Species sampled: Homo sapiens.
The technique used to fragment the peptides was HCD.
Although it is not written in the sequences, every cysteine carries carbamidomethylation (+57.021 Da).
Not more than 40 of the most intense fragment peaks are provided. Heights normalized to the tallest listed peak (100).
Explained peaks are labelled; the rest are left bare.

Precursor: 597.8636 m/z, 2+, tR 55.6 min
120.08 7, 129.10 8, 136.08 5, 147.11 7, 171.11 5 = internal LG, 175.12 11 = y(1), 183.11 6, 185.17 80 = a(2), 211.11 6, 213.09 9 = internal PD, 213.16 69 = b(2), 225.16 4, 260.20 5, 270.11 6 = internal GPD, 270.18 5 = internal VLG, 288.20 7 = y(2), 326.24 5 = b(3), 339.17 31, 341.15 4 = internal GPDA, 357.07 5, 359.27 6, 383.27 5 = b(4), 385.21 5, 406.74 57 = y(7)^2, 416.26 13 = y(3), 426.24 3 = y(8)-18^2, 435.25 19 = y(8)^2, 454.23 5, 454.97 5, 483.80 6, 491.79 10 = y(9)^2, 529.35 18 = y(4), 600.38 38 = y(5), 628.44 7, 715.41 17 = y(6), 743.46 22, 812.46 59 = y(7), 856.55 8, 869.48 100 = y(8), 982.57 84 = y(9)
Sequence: LVLGPDAIQLR 99%
Modifications: none
Formula: C54H95N15O15
Monoisotopic mass: 1193.7132 Da
Precursor mass error: -0.5 ppm
Explained intensity: 81%
Cleavages seen: 9 of 10
From protein: Docking protein 3 (DOK3, Q7L591)
Species: Homo sapiens
Observed mass: 1193.713 Da